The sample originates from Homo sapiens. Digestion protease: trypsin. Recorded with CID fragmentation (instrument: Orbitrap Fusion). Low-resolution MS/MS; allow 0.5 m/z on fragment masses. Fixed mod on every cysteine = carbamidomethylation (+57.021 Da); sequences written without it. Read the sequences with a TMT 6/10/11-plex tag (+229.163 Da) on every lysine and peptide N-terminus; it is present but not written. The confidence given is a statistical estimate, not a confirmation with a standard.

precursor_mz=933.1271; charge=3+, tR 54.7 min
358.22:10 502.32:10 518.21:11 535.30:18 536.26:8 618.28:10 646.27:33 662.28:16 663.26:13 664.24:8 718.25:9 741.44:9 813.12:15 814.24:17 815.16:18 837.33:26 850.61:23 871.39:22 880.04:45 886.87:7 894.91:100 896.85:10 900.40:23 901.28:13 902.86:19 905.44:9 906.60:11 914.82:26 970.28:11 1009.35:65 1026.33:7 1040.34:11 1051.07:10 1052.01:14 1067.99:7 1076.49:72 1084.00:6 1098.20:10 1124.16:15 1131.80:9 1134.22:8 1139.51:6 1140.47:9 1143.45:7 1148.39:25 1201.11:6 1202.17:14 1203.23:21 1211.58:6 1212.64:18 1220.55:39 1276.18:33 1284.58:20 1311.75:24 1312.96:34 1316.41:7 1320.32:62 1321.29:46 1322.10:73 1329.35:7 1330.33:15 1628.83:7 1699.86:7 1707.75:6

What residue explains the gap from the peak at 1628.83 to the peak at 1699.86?
The gap equals 71.03 and corresponds to alanine (A), which has a residue mass of 71.04.

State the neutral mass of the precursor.
2796.359 Da, calculated as (m/z − 1.00728) × 3.

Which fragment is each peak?
502.32 → y4
718.25 → y6
1009.35 → y8
741.44 → y10^2
1628.83 → y11
815.16 → y11^2
1699.86 → y12
850.61 → y12^2
914.82 → y13^2
1076.49 → y16^2
1140.47 → y17^2
1220.55 → y18^2
814.24 → y18^3
358.22 → b1
518.21 → b2
646.27 → b3
871.39 → b5
970.28 → b6
1316.41 → b9
837.33 → b10^2
894.91 → b11^2
1040.34 → b13^2
1084.00 → b14^2
1148.39 → b15^2
1212.64 → b16^2
905.44 → y13-H2O^2
1211.58 → y18-H2O^2
1139.51 → b15-H2O^2
618.28 → a3

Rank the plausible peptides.
QCQPQVQAFKDCMSEQQAR
Assignment confidence: 0.99
Could also be: -